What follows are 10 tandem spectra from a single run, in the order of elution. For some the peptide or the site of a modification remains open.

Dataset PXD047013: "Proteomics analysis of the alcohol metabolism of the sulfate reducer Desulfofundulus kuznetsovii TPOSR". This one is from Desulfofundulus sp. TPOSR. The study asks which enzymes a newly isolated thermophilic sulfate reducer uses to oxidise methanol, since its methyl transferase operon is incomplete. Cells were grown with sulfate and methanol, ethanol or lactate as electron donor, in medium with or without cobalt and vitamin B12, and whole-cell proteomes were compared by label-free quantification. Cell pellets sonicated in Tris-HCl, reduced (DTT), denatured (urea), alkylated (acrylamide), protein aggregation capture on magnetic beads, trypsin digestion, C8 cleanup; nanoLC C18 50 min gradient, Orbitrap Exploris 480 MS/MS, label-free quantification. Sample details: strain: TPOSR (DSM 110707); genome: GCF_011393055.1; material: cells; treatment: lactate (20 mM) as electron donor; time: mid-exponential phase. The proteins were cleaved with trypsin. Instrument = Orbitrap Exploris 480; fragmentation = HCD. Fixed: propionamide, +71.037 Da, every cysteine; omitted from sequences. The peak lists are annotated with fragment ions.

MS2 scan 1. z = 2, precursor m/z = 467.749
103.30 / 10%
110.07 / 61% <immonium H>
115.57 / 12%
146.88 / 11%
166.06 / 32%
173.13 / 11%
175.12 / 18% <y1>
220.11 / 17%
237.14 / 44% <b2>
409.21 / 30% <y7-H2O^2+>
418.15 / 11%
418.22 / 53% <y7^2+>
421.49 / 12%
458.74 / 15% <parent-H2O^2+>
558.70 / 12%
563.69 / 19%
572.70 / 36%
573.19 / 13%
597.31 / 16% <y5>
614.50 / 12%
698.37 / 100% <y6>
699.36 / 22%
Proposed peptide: VHTEVGHR
Estimated probability: 85%
Competing matches: another sequence or form (15%)
Matched intensity: 59%
Bond coverage: 4 of 7

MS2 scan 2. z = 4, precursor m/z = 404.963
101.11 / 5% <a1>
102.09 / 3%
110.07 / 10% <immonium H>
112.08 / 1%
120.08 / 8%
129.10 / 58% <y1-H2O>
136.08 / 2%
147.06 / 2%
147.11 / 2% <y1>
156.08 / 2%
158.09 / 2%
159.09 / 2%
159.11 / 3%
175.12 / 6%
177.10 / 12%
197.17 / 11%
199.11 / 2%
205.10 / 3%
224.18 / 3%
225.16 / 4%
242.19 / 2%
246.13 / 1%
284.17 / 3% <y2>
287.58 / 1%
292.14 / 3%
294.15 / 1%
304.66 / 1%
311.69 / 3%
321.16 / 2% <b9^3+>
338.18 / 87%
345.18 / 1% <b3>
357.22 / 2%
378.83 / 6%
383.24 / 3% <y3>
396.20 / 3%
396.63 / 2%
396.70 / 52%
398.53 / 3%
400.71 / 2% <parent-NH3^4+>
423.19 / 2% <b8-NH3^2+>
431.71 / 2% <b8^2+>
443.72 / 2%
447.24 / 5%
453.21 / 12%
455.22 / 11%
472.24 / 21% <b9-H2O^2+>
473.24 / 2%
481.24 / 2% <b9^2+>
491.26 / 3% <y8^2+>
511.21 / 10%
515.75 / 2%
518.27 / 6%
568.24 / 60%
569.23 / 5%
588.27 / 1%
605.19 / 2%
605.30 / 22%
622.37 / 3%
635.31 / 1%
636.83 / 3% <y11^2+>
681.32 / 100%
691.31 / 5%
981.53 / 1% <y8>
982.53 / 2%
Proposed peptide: KTDPGHPEVCVVHK
Estimated probability: 90%
Competing matches: none
Matched intensity: 20%
Bond coverage: 7 of 13

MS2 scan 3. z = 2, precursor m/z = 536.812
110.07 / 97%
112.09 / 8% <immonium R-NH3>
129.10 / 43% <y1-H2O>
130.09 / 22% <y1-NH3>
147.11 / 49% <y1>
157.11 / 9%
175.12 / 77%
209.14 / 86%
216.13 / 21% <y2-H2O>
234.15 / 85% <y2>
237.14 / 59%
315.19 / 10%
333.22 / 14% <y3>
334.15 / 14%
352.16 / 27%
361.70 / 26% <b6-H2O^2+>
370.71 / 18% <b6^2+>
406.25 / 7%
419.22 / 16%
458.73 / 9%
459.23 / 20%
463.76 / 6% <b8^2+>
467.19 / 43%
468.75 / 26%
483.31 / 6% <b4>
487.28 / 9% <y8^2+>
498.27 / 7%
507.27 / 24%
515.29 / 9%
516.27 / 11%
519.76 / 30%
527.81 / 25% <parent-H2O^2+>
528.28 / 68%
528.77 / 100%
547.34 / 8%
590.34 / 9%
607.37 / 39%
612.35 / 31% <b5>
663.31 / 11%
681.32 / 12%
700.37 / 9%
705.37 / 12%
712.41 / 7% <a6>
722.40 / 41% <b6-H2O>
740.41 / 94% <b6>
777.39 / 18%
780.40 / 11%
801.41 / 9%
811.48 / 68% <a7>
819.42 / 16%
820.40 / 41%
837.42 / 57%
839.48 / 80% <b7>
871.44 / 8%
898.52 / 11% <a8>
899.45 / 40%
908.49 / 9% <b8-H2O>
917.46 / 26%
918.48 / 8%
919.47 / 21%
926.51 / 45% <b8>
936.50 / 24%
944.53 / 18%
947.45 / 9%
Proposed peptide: VNRLEQVSK
Estimated probability: 99%
Competing matches: none
Matched intensity: 38%
Bond coverage: 6 of 8
Looks chimeric with: HVDDIYRR [z=2] - y1 175.12, b2 237.14, b3 352.16, b4 467.19, y4 607.37, y6 837.42, b7 899.45, y7 936.50

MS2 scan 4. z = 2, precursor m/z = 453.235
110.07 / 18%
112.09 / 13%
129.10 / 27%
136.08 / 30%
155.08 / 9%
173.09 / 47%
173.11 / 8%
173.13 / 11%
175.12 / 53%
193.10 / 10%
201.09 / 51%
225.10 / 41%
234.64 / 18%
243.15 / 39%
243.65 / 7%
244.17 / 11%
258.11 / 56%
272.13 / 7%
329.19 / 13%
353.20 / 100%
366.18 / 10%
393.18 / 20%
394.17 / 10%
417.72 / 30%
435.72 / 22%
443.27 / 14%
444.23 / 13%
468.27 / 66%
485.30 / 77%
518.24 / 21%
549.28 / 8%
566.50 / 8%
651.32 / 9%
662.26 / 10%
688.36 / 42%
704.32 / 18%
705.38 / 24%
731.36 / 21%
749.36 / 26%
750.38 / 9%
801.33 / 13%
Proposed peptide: unidentified

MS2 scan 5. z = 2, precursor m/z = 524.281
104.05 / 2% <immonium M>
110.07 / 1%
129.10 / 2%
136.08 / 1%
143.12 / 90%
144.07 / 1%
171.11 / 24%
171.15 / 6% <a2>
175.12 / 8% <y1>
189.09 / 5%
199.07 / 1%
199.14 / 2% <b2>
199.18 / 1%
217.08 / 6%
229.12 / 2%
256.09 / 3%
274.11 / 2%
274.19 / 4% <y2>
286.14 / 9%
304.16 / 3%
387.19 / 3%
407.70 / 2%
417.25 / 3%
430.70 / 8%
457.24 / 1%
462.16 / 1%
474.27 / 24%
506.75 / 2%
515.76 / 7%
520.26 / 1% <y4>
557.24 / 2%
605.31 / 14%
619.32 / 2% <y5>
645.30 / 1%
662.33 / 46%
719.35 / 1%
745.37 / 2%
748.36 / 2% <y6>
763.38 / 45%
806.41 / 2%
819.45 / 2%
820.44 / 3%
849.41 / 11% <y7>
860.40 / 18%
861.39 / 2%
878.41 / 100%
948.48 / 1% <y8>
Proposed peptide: VVTEVMDVR
Estimated probability: 90%
Competing matches: none
Matched intensity: 8%
Bond coverage: 7 of 8

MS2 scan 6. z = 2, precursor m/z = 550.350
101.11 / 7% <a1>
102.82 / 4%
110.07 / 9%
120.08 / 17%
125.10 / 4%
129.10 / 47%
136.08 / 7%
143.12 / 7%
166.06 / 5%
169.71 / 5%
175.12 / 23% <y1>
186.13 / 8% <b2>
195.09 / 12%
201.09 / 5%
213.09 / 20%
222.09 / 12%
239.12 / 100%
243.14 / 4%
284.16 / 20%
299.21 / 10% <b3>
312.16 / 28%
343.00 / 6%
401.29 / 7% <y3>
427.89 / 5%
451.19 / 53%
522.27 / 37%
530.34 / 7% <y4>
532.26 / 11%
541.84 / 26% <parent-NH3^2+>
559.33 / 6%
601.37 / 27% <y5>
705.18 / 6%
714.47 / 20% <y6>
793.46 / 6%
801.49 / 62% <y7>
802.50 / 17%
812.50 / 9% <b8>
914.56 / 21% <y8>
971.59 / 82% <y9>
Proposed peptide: KGISLAELIR
Estimated probability: 99%
Competing matches: none
Matched intensity: 41%
Bond coverage: 9 of 9

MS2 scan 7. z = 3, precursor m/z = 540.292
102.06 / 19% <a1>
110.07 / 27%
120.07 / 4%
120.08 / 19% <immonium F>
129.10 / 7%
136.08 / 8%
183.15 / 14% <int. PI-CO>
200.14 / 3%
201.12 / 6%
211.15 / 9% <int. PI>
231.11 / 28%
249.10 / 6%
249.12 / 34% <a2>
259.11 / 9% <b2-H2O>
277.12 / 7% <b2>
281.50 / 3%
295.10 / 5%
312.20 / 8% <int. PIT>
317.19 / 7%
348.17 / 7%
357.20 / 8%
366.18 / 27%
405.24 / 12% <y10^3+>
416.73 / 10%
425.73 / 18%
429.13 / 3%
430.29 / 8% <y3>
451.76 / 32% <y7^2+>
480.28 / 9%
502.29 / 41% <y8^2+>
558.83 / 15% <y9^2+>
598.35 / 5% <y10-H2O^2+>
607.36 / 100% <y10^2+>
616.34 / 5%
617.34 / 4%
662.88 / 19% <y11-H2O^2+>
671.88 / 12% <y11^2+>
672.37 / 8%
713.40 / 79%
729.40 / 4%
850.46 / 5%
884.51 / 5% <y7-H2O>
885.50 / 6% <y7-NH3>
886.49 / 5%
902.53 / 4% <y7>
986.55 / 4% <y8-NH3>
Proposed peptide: EFEPITPFIDRVR
Estimated probability: 99%
Competing matches: none
Matched intensity: 56%
Bond coverage: 6 of 12

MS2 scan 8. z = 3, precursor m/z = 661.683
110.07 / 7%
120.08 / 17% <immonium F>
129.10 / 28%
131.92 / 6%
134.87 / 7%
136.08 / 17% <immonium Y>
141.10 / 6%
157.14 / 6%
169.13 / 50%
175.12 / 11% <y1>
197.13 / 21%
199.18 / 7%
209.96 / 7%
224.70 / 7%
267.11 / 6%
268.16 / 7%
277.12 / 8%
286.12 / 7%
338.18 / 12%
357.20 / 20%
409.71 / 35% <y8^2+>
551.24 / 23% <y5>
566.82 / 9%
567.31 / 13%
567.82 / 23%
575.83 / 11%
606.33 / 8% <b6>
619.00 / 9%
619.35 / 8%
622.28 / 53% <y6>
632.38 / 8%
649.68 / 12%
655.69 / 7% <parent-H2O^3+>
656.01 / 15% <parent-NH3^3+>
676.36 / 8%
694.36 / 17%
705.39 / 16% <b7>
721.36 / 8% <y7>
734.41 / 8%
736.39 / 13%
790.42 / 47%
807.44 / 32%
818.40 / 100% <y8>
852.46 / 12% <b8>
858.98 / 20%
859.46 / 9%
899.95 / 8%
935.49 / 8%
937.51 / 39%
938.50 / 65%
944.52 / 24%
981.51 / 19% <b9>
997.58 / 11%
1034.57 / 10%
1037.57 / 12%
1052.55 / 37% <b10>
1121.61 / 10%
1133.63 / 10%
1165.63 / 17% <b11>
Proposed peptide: KGYGVTVFEALPVAGGMMR
Estimated probability: 99%
Competing matches: none
Matched intensity: 38%
Bond coverage: 10 of 18

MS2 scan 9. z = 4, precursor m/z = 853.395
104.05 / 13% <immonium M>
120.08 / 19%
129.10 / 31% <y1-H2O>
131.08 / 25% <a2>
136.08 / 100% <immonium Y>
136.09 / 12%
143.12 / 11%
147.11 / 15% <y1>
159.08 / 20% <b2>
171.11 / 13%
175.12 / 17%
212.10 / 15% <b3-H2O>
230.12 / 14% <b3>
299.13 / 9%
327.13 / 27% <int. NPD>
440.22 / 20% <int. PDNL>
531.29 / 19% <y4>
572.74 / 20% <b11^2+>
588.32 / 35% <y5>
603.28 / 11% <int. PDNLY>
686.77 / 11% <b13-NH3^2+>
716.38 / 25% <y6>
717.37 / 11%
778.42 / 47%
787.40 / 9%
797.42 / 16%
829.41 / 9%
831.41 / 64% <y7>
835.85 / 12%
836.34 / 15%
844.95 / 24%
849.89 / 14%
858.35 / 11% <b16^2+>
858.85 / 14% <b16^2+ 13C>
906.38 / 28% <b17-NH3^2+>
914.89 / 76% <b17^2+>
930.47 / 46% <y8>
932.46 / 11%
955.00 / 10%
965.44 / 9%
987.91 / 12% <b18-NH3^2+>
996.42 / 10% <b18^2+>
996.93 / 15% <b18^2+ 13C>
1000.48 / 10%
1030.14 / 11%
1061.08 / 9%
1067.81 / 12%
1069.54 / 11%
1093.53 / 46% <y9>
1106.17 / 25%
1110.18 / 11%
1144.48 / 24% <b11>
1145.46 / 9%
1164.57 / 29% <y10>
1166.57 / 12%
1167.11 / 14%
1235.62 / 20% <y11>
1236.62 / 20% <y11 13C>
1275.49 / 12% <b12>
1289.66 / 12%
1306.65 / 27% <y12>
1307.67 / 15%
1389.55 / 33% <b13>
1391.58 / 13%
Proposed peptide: SAAANAEHNYDMNPDNLYIAAAYVDQGPTWK
Estimated probability: 99%
Competing matches: none
Matched intensity: 67%
Bond coverage: 18 of 30

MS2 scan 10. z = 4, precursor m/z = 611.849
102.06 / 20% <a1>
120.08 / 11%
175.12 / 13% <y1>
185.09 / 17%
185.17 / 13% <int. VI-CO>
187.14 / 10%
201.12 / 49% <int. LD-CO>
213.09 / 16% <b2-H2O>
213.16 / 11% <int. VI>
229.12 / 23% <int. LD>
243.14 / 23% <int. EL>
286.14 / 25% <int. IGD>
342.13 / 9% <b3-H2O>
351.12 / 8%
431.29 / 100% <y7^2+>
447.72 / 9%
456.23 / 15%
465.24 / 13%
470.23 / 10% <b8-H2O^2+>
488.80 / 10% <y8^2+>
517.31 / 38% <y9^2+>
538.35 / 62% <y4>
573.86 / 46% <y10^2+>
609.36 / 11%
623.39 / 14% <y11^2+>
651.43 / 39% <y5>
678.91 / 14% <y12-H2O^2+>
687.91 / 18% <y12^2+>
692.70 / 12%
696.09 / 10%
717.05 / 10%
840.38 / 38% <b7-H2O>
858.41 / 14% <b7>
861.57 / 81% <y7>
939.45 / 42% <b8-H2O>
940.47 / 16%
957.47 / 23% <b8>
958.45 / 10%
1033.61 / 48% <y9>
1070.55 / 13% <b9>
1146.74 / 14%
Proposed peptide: ETELDRNVIEVIGDPLIHLLR
Estimated probability: 99%
Competing matches: none
Matched intensity: 83%
Bond coverage: 11 of 20